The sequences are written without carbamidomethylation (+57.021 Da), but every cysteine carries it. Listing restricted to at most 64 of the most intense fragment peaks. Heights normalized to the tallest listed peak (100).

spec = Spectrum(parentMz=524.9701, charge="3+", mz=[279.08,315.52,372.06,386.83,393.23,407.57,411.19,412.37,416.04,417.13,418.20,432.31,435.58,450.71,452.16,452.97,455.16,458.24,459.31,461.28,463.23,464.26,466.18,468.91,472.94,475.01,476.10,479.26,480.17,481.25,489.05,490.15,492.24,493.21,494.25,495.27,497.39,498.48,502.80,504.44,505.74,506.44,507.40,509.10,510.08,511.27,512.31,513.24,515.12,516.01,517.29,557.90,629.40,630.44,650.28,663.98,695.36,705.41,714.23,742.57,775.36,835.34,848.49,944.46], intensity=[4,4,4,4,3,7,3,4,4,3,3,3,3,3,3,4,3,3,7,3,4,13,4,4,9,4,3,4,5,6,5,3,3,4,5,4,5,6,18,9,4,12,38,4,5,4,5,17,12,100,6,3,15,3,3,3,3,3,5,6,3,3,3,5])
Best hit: GKLTDNTTLLGIAQK [85%]
PTMs: none | Error: +0.1 ppm | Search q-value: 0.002 | Neutral mass: 1571.888 Da
Explained peaks: 459.31: y4 | 472.94: y9++ or b9++ | 506.44: y14+++ | 515.12: b5 | 516.01: y5 | 629.40: y6 or b6 | 742.57: y7

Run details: Sample conditions: organism: uncultivated soil bacteria; material: soil (bacterial protein); setting: grassland soil, untreated control area, 5-10 cm depth. Proteins were proteolysed with trypsin. What were the spectra measured on? LTQ Orbitrap. MS2 resolution: low (0.5 m/z tolerance).